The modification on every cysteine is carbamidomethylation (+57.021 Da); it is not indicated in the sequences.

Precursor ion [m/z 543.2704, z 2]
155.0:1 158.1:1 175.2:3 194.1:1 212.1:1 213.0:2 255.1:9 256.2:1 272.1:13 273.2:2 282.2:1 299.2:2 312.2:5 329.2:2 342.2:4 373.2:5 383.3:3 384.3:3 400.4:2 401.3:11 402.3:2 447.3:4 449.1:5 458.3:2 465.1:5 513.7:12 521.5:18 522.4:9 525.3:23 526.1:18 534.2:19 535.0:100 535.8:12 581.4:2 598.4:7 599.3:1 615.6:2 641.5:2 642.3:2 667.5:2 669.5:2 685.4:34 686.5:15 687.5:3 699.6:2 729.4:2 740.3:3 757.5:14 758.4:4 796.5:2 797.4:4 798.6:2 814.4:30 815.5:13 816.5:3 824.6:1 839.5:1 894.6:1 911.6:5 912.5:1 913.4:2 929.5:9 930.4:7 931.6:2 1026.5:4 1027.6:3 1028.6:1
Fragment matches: 175.2: y1, 255.1: b2-NH3, 272.1: b2 or y2, 312.2: y3-NH3, 329.2: y3, 373.2: a3, 384.3: b3-NH3, 401.3: b3, 402.3: b3 M+1, 534.2: parent-H2O^2+, 598.4: y6, 599.3: y6 M+1, 667.5: y7-H2O, 685.4: y7, 686.5: y7 M+1, 740.3: b7-NH3, 757.5: b7, 758.4: b7 M+1, 814.4: y8 or b8, 929.5: y9
What it could be:
1. RDESPTAGPR - 99%
Mods: none
Molecular formula: C43H72N16O17
Explained intensity: 39%
Bond coverage: 5 of 9
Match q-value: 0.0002
Protein match: Nuclear factor of activated T-cells, cytoplasmic 1 (NFATC1, O95644)
Residues: 884-893
Species: Homo sapiens
Stretches of unproven order: D2-E3, P5-A7, G8-P9

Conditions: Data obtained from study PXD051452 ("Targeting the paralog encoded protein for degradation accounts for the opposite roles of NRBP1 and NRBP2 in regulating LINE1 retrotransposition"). Sample from Homo sapiens. The sample: strain: MCF-7; material: cells; extract: immunoprecipitate, in-gel trypsin digest. Proteolysis was carried out with trypsin. Fragment m/z values are accurate only to about 0.5.